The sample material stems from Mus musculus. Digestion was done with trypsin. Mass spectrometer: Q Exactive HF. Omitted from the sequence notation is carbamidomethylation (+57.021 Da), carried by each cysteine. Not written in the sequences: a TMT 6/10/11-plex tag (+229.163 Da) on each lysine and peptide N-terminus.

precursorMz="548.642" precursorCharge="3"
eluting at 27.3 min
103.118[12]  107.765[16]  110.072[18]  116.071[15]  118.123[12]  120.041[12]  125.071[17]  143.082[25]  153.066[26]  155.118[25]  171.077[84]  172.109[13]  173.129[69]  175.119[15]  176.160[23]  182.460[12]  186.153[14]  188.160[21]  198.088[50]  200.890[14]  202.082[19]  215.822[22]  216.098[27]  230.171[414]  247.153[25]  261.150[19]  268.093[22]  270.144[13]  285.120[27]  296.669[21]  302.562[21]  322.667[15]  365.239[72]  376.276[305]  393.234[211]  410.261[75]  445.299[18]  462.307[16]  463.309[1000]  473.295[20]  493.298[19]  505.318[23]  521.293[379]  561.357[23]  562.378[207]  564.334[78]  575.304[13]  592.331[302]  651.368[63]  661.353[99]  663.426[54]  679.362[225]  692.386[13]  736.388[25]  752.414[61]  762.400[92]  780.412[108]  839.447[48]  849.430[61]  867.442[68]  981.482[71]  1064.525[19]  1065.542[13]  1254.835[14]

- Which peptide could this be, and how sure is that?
  YQASTSNTVSK
Conf.: very strong, 99%
Other contenders: -

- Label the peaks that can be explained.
  m/z 463.309: y2+
m/z 230.171: cleaved tag
m/z 521.293: b2+
m/z 376.276: y1+
m/z 592.331: b3+
m/z 679.362: b4+
m/z 393.234: b1+
m/z 562.378: y3+
m/z 780.412: b5+
m/z 661.353: b4-H2O+
m/z 762.400: b5-H2O+
m/z 564.334: a3+
m/z 365.239: a1+
m/z 981.482: b7+
m/z 867.442: b6+
m/z 651.368: a4+
m/z 752.414: a5+
m/z 849.430: b6-H2O+
m/z 663.426: y4+
m/z 198.088: internal NT-H2O
m/z 839.447: a6+
m/z 216.098: internal NT
m/z 202.082: internal SN
m/z 493.298: a2+
m/z 1064.525: b8-H2O+
m/z 445.299: y2-H2O+
m/z 575.304: b3-NH3+

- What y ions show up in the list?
  y1, y2, y3 and y4.

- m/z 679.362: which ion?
  The m/z 679.362 peak is b4+, meaning the first 4 residues (YQAS), charge 1+.